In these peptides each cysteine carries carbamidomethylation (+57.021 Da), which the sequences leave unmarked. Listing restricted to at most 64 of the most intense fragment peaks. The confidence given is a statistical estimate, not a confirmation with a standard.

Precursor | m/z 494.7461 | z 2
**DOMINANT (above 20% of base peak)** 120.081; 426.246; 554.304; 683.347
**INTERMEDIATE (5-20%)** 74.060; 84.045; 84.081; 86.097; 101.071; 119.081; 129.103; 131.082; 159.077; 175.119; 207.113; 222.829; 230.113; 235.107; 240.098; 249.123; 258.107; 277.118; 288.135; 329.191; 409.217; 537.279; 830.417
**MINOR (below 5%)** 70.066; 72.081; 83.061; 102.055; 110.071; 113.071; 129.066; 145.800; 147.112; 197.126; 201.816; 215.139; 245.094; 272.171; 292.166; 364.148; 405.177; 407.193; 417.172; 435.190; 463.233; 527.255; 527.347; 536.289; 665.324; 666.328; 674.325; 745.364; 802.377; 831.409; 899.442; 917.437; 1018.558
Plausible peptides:
- ASFEQPGPR (prob. 0.99)
PTMs: none | Molecular formula: C43H65N13O14 | Bond coverage: 8 of 8 | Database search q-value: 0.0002 | Source protein: Single-stranded DNA-binding protein (BJF96_g4589, A0A2J8DKV1) | Termini: one end was not made by the enzyme | Order taken from the database: none
What each peak is:
m/z 70.066: imm P
m/z 84.045: imm E-H2O
m/z 101.071: imm Q
m/z 102.055: imm E
m/z 120.081: imm F
m/z 131.082: a2
m/z 159.077: b2
m/z 175.119: y1
m/z 207.113: int SF-CO
m/z 230.113: int EQ-CO
m/z 235.107: int SF
m/z 240.098: int EQ-H2O
m/z 249.123: int FE-CO
m/z 258.107: int EQ
m/z 272.171: y2
m/z 277.118: int FE
m/z 288.135: b3-H2O
m/z 329.191: y3
m/z 364.148: int SFE
m/z 405.177: int FEQ
m/z 407.193: y7-NH3^2
m/z 409.217: y4-NH3
m/z 417.172: b4-H2O
m/z 426.246: y4
m/z 435.190: b4
m/z 537.279: y5-NH3
m/z 554.304: y5
m/z 666.328: y6-NH3
m/z 683.347: y6
m/z 830.417: y7
m/z 899.442: y8-H2O
m/z 917.437: y8

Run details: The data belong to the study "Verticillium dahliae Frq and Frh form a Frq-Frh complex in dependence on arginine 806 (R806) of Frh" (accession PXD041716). The analysed material came from Verticillium dahliae JR2. Sample details: strain: JR2; material: mycelium; medium: simulated xylem medium; time: 2 days; extract: GFP pull-down eluate. The protease used was trypsin. Acquired on Q Exactive HF. Processing: isotope clusters collapsed and converted to charge 1; other peaks left as measured.